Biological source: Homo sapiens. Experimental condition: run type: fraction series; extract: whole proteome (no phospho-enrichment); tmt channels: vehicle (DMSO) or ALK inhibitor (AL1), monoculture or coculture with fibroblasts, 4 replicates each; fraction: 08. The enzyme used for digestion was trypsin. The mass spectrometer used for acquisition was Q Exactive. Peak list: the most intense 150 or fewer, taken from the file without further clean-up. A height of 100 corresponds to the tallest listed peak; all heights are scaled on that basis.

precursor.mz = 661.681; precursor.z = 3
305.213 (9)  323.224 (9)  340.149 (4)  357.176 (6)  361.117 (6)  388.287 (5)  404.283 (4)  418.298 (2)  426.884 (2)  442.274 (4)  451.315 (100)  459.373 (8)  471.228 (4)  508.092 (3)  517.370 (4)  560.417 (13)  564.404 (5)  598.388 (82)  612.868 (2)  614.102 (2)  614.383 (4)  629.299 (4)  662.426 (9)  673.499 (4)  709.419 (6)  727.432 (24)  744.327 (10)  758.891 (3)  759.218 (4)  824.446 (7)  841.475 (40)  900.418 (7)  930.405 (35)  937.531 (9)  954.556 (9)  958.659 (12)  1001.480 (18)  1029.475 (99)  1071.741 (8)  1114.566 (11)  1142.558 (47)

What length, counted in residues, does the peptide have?
It has 13 residues.

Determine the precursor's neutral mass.
1982.021 Da, which is the difference m/z − 1.00728 multiplied by 3.

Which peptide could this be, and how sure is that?
SQQERDWVLNEFK(tmtpro) (prob. 99%)

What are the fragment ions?
305.213 → tag ion
357.176 → int(LNE)
451.315 → y1
598.388 → y2
629.299 → b5
709.419 → y3-H2O
727.432 → y3
744.327 → b6
824.446 → y4-NH3
841.475 → y4
930.405 → b7
937.531 → y5-NH3
954.556 → y5
1001.480 → a8
1029.475 → b8
1114.566 → a9
1142.558 → b9